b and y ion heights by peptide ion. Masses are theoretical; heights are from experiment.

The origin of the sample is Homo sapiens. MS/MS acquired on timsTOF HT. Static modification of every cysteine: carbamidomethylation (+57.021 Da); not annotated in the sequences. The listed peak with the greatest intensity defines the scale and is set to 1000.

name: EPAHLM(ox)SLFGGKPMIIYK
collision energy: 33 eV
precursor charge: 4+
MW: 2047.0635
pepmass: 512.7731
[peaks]
* 310.176/460 "y2"
* 382.722/1000 "y6(2+)"
* 423.260/410 "y3"
* 536.344/510 "y4"
* 577.326/940 "y10(2+)"
* 667.385/400 "y5"
* 764.438/980 "y6"
END

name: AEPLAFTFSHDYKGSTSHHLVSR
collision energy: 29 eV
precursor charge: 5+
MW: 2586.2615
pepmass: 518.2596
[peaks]
* 306.185/1000 "y5(2+)"
* 361.219/829 "y3"
* 474.303/987 "y4"
* 611.362/631 "y5"
* 743.873/960 "y13(2+)"
* 812.403/763 "y14(2+)"
* 929.453/619 "y16(2+)"
* 979.977/434 "y17(2+)"
* 1023.533/513 "y9"
* 1080.554/776 "y10"
* 1371.713/329 "y12"
END

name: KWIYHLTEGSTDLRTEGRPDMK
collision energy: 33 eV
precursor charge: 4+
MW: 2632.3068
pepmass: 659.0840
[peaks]
* 315.182/288 "b2"
* 421.240/630 "b6(2+)"
* 471.763/644 "b7(2+)"
* 591.329/315 "b4"
* 601.819/343 "y10(2+)"
* 659.333/1000 "y11(2+)"
* 703.356/322 "y6"
* 716.349/685 "b12(2+)"
* 728.388/336 "b5"
* 753.372/301 "y13(2+)"
* 846.404/568 "y15(2+)"
* 896.928/603 "y16(2+)"
* 953.470/384 "y17(2+)"
* 1022.000/343 "y18(2+)"
* 1072.548/301 "b18(2+)"
* 1103.531/445 "y19(2+)"
END

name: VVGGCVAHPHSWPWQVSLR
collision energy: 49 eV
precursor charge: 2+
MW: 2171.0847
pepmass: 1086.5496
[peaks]
* 643.323/720 "b7"
* 780.382/1000 "b8"
* 885.494/740 "y7"
* 1014.494/780 "b10"
* 1101.526/580 "b11"
* 1392.717/620 "y11"
END

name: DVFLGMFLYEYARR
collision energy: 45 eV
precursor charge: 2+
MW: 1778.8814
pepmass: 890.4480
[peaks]
* 215.103/285 "b2"
* 331.220/380 "y2"
* 362.171/1000 "b3"
* 402.257/213 "y3"
* 475.255/337 "b4"
* 532.277/792 "b5"
* 565.320/600 "y4"
* 663.317/421 "b6"
* 694.363/314 "y5"
* 810.385/507 "b7"
* 857.426/559 "y6"
* 923.470/210 "b8"
* 970.510/242 "y7"
* 1117.579/176 "y8"
* 1215.575/109 "b10"
* 1248.619/193 "y9"
* 1305.641/429 "y10"
* 1418.725/161 "y11"
* 1565.793/101 "y12"
* 1605.777/107 "b13"
END